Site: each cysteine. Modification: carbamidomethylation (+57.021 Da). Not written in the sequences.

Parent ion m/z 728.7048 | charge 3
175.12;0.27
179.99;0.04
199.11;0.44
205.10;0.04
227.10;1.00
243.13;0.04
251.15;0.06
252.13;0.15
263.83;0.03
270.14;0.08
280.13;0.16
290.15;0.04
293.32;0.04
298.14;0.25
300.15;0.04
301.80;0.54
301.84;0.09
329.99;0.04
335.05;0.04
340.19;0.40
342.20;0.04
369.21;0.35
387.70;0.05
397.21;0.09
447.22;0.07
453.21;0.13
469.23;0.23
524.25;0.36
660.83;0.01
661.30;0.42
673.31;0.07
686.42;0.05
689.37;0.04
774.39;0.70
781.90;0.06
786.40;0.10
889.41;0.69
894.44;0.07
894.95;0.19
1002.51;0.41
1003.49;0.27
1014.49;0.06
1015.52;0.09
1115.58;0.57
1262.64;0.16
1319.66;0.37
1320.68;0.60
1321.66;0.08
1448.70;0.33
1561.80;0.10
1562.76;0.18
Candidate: (pyro)-QSVVPELEGFLLDLHAYDR - 0.99
PTMs: cyclisation to pyroglutamate on the N-terminus
Formula: C100H150N24O31
Precursor mass error: +1.2 ppm
Backbone bonds with an ion: 15 of 18
Observed mass: 2183.093 Da
Labelled peaks:
m/z 227.10: internal PE
m/z 774.39: y6
m/z 889.41: y7
m/z 1115.58: y9
m/z 199.11: internal PE-CO
m/z 661.30: y5
m/z 1002.51: y8
m/z 340.19: internal PEL
m/z 1319.66: y11
m/z 524.25: y4
m/z 369.21: a4
m/z 1448.70: y12
m/z 175.12: y1
m/z 298.14: b3
m/z 469.23: internal PELE
m/z 1262.64: y10
m/z 280.13: b3-H2O
m/z 453.21: y3
m/z 1561.80: y13
m/z 397.21: b4
m/z 270.14: a3
m/z 894.44: y15^2+
m/z 447.22: internal LEGF
m/z 251.15: internal LH
m/z 387.70: y6^2+
m/z 300.15: internal LEG
m/z 342.20: internal LLD
m/z 290.15: y2
m/z 243.13: internal EL
m/z 205.10: internal GF

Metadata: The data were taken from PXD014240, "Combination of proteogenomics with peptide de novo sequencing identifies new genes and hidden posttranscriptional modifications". Taxon: Sordaria macrospora. Recorded for this sample: strain: R19027 (wild type); genotype: wild type; genome: PRJNA391581; material: mycelium; time: 7 days; medium: BMM liquid medium; method: trypsin digestion, pH 8. Protein cleavage by trypsin.